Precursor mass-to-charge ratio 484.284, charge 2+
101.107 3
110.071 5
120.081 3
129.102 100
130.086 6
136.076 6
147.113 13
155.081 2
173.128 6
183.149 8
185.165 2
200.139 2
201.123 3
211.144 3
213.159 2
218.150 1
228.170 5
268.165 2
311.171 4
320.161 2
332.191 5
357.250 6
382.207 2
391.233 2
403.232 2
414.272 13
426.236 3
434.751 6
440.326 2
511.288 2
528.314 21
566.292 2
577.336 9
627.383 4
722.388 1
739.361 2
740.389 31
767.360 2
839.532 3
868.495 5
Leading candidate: VKYYGPLK (0.99)
Modifications: none
Molecular formula: C48H74N10O11
Calculated monoisotopic mass: 966.5539 Da
Explained intensity: 60%
Bonds covered: 6 of 7
Observed mass: 966.553 Da
Order not fixed by the main ion series: P6-L7
Annotated peaks: immonium K at 101.107 | y1-H2O+ at 129.102 | y1-NH3+ at 130.086 | immonium Y at 136.076 | y1+ at 147.113 | b2-NH3+ at 211.144 | b2+ at 228.170 | internal GPL at 268.165 | y3+ at 357.250 | b3+ at 391.233 | y4+ at 414.272 | y7-NH3++ at 426.236 | y7++ at 434.751 | y5+ at 577.336 | y7+ at 868.495

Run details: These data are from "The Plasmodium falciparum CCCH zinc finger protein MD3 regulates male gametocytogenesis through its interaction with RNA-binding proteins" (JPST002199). The proteins had been digested by trypsin. Precursor fragmentation: HCD.